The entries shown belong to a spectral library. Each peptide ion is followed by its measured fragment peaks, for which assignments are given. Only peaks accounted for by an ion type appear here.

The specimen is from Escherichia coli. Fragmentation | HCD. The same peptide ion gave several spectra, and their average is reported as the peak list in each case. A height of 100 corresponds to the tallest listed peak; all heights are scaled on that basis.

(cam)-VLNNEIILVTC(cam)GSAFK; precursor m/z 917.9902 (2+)
129.1027 ... 100% = a1
130.0867 ... 3% = y1-NH3
147.1132 ... 5% = y1
201.1236 ... 2% = internal VT
228.1347 ... 4% = internal LN
229.0939 ... 11% = internal NN
242.1868 ... 87% = a2
244.0935 ... 4% = internal NE
270.1818 ... 28% = b2
294.1819 ... 6% = y2
357.1775 ... 5% = internal NEI
358.1367 ... 20% = internal NNE
365.2188 ... 4% = y3
384.2251 ... 16% = b3
452.2506 ... 4% = y4
470.2674 ... 3% = a4
471.2206 ... 14% = internal LNNE
481.2441 ... 3% = b4-NH3
498.2684 ... 9% = b4
509.2732 ... 9% = y5
599.3153 ... 4% = a5
610.2847 ... 9% = b5-NH3
627.3108 ... 47% = b5
669.3032 ... 14% = y6
723.3712 ... 5% = b6-NH3
740.3954 ... 16% = b6
770.3513 ... 40% = y7
853.4805 ... 7% = b7
869.4191 ... 25% = y8
982.5047 ... 38% = y9
1095.5898 ... 40% = y10
1208.6702 ... 20% = y11
1337.7177 ... 7% = y12
1451.7590 ... 8% = y13
1548.7733 ... 4% = y14-NH3
1565.8033 ... 15% = y14
Reliability: 0.99

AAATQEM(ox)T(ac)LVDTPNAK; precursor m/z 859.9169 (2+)
129.1028 ... 20% = y1-H2O
130.0862 ... 8% = y1-NH3
143.0817 ... 55% = b2
145.0973 ... 11% = internal AT-CO
147.1129 ... 24% = y1
155.0816 ... 11% = internal AT-H2O
173.0925 ... 17% = internal AT
212.1032 ... 21% = internal PN
214.1191 ... 47% = b3
218.1504 ... 14% = y2
230.1140 ... 44% = internal TQ
240.0979 ... 4% = internal QE-H2O
258.1087 ... 9% = internal QE
283.1402 ... 23% = internal PNA
287.1711 ... 6% = a4
297.1557 ... 30% = b4-H2O
301.1514 ... 15% = internal ATQ
314.1833 ... 8% = y3-H2O
315.1666 ... 34% = b4
332.1936 ... 16% = y3
341.1462 ... 13% = internal TQE-H2O
359.1575 ... 23% = internal TQE
372.1866 ... 13% = internal AATQ
412.2213 ... 14% = y4-NH3
425.2160 ... 16% = b5-H2O
429.2463 ... 100% = y4
443.2293 ... 12% = b5
512.2807 ... 13% = y5-H2O
530.2946 ... 70% = y5
531.3055 ... 16% = y5 13C
554.2569 ... 10% = b6-H2O
572.2693 ... 13% = b6
627.3122 ... 7% = y6-H2O
645.3210 ... 33% = y6
744.3892 ... 34% = y7
857.4765 ... 16% = y8
Reliability: 0.99

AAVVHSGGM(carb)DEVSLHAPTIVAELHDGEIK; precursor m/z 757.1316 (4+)
242.1502 ... 83% = b3
260.1971 ... 71% = y2
349.6774 ... 28% = y6²⁺
406.2200 ... 24% = y7²⁺
446.2617 ... 28% = y4
450.2841 ... 21% = a5
478.2784 ... 38% = b5
506.2603 ... 19% = y9²⁺
555.7944 ... 17% = y10²⁺
561.2893 ... 41% = y5
565.3071 ... 27% = b6
698.3480 ... 94% = y6
711.3863 ... 54% = y13²⁺
746.9049 ... 37% = y14²⁺
811.4329 ... 55% = y7
815.4348 ... 44% = y15²⁺
915.4948 ... 22% = y17²⁺
940.4767 ... 48% = y8
965.0311 ... 19% = y18²⁺
1011.5128 ... 100% = y9
1110.5823 ... 49% = y10
1421.7667 ... 79% = y13
Reliability: 0.99

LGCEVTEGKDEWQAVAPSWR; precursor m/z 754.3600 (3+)
159.0915 ... 41% = immonium W
161.0377 ... 10% = internal GC
175.1189 ... 38% = y1
186.1235 ... 16% = internal GK
200.1029 ... 19% = internal QA
201.1232 ... 16% = internal VT
229.1186 ... 10% = internal EV
231.0972 ... 10% = internal TE
233.0587 ... 11% = internal CE
244.1296 ... 14% = internal KD
274.1220 ... 22% = b3
290.0804 ... 24% = internal GCE
339.2027 ... 9% = internal AVAP
358.1983 ... 45% = y6²⁺
371.1675 ... 11% = internal PSW
375.1695 ... 10% = a4
389.1478 ... 11% = internal GCEV
403.1644 ... 29% = b4
528.2569 ... 18% = y4-NH3
545.2829 ... 92% = y4
616.3216 ... 95% = y5
715.3903 ... 70% = y6
786.4265 ... 100% = y7
880.4244 ... 13% = y15²⁺
914.4821 ... 38% = y8
1100.5645 ... 16% = y9
1161.5137 ... 10% = b11
1229.6095 ... 10% = y10
1344.6326 ... 16% = y11
Reliability: 0.99